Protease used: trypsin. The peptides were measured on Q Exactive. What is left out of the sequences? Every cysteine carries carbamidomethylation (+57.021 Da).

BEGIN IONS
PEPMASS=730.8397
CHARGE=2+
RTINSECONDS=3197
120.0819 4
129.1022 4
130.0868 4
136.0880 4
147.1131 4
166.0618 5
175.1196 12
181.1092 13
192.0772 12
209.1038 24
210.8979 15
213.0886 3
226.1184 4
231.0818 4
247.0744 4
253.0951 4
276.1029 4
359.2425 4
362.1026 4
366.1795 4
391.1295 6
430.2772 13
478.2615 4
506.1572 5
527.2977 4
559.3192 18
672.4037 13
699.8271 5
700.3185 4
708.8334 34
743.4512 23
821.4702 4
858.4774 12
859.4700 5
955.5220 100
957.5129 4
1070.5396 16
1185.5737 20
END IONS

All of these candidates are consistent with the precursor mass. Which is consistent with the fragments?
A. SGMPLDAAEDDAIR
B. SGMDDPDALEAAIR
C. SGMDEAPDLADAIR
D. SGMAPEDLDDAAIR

B, SGMDDPDALEAAIR. Counting the matched b and y ions gives 4 for A, 14 for B, 6 for C and 5 for D.

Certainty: 0.99
Fragment annotation: 175.1196: y1, 213.0886: internal-DP, 247.0744: internal-MD, 276.1029: b3, 359.2425: y3, 362.1026: internal-MDD, 391.1295: b4, 430.2772: y4, 478.2615: y9^2, 506.1572: b5, 559.3192: y5, 672.4037: y6, 743.4512: y7, 858.4774: y8, 955.5220: y9, 1070.5396: y10, 1185.5737: y11